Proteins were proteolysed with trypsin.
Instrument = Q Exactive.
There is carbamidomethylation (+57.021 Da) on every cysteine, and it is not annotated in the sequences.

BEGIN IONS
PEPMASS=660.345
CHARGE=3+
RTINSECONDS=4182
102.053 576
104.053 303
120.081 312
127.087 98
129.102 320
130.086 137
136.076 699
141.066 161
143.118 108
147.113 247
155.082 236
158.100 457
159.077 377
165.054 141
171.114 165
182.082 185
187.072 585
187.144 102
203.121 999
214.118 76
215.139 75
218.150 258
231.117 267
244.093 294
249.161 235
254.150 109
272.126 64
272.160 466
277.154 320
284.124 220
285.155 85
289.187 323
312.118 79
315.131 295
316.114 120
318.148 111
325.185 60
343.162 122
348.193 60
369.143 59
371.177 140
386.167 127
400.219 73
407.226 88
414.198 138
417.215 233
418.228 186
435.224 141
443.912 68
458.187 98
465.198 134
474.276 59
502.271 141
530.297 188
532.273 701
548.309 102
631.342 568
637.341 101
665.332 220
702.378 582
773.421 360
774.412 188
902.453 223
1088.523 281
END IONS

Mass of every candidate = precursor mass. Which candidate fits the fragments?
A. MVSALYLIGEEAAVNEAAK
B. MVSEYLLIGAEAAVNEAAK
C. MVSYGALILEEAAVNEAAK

Option: A; peptide: MVSALYLIGEEAAVNEAAK. Matching the b and y ions to the spectrum gives 14 for A, 11 for B and 11 for C.

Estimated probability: 99%
Fragment ions:
- 104.053: immonium M
- 129.102: y(1)-H2O
- 130.086: y(1)-NH3
- 136.076: immonium Y
- 141.066: SA-H2O internal
- 143.118: IG-CO internal
- 147.113: y(1)
- 159.077: SA internal
- 171.114: IG internal
- 187.072: GE internal
- 203.121: a(2)
- 214.118: VN internal
- 218.150: y(2)
- 231.117: b(2)
- 244.093: NE internal
- 249.161: LY-CO internal
- 272.126: EAA internal
- 272.160: y(3)-NH3
- 277.154: LY internal
- 285.155: AVN internal
- 289.187: y(3)
- 315.131: NEA internal
- 316.114: GEE internal
- 318.148: b(3)
- 343.162: VNE internal
- 348.193: ALY internal
- 371.177: b(4)-H2O
- 386.167: NEAA internal
- 400.219: y(4)-H2O
- 414.198: AVNE internal
- 418.228: y(4)
- 435.224: SALY internal
- 474.276: a(5)
- 502.271: b(5)
- 532.273: y(5)
- 631.342: y(6)
- 637.341: a(6)
- 665.332: b(6)
- 702.378: y(7)
- 773.421: y(8)
- 902.453: y(9)
- 1088.523: y(11)